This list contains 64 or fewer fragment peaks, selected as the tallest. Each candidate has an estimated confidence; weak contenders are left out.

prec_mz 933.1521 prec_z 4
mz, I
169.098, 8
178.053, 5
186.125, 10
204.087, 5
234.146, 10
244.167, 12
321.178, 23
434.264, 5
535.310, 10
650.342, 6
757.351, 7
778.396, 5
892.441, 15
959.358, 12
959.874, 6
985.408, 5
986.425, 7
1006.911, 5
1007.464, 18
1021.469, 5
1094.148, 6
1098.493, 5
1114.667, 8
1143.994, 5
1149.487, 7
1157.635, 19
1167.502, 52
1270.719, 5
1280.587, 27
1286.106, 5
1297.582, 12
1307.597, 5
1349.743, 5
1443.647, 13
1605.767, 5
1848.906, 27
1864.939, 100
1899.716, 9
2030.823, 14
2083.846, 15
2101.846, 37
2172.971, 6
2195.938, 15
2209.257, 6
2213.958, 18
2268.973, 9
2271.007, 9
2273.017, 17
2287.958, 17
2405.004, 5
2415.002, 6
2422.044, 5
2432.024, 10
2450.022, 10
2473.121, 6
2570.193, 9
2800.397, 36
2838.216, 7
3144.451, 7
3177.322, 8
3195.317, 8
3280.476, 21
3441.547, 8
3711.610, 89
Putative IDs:
1. EC[Carbamidomethyl]C[Carbamidomethyl]HGDLLEC[Carbamidomethyl]ADDRADLAK[Carbamidomethyl]YIC[Carbamidomethyl]DNQDTISSK: 85%
2. something unlisted: 15%
Mass error: -0.5 ppm
Bond coverage: 15 of 30
Taxon: Bos taurus
Measured neutral mass: 3728.579 Da
Order not shown by the fragments: E1-C3, H4-D16, S30-K31
Peak assignments:
234.146 → y2
321.178 → y3
434.264 → y4
535.310 → y5
650.342 → y6
778.396 → y7
892.441 → y8
1007.464 → y9
1167.502 → y10
1280.587 → y11
1443.647 → y12
3280.476 → y28
959.358 → b16++
2030.823 → b17
2101.846 → b18
1143.994 → b19++
2450.022 → b20
3195.317 → b26
1149.487 → y10-H2O
1899.716 → b16-H2O
1006.911 → b17-H2O++
2083.846 → b18-H2O
2268.973 → b19-H2O
2432.024 → b20-H2O
3177.322 → b26-H2O
2422.044 → a20

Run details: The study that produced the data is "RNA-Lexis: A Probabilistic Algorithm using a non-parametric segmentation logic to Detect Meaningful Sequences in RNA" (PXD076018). The biological material was derived from Homo sapiens. The digesting enzyme was trypsin. The instrument in this experiment was Orbitrap Exploris 480. Multiply charged fragments may be listed at their singly charged m/z, since the data were charge-deconvoluted.